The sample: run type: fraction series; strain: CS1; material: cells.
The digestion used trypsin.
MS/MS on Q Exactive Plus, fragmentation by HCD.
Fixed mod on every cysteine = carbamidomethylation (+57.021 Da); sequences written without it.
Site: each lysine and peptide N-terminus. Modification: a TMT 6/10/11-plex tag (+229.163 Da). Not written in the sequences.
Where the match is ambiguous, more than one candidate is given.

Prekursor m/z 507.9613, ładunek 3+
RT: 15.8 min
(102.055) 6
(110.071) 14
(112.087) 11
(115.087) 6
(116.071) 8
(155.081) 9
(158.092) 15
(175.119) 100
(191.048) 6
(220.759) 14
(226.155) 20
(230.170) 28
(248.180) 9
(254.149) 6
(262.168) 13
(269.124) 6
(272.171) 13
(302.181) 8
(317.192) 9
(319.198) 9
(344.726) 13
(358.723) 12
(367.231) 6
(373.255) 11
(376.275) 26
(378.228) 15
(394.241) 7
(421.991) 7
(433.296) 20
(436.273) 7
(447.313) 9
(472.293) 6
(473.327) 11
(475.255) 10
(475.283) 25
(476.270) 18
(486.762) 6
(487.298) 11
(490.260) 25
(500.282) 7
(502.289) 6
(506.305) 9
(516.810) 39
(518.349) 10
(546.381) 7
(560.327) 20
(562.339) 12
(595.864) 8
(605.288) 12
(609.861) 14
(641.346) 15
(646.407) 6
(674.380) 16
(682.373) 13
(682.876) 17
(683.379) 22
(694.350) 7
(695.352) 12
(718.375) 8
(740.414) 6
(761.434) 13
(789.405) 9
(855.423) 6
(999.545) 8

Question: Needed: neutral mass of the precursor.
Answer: Applying (m/z − 1.00728) × 3 yields 1520.862 Da.

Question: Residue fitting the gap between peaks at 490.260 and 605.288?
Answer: Subtraction gives 115.028, which matches the residue mass of aspartate (D) (115.027).

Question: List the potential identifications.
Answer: HRPLALDSVER (confidence 99%)

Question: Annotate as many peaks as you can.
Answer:
m/z 175.119: y_1
m/z 516.810: b_7++
m/z 230.170: tag ion
m/z 490.260: y_4
m/z 560.327: b_8++
m/z 674.380: b_10++
m/z 158.092: y_1-NH3
m/z 110.071: immonium H
m/z 609.861: b_9++
m/z 761.434: p++
m/z 262.168: b_2++
m/z 358.723: b_4-NH3++
m/z 605.288: y_5
m/z 112.087: immonium R-NH3
m/z 789.405: y_7
m/z 506.305: b_2-NH3
m/z 718.375: y_6
m/z 302.181: b_3-NH3++
m/z 999.545: y_9
m/z 394.241: b_5-NH3++
m/z 502.289: p-NH3+++
m/z 102.055: immonium E
m/z 367.231: b_1

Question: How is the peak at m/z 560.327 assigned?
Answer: That peak, m/z 560.327, is b_8++: the first 8 residues (HRPLALDS), charge 2+.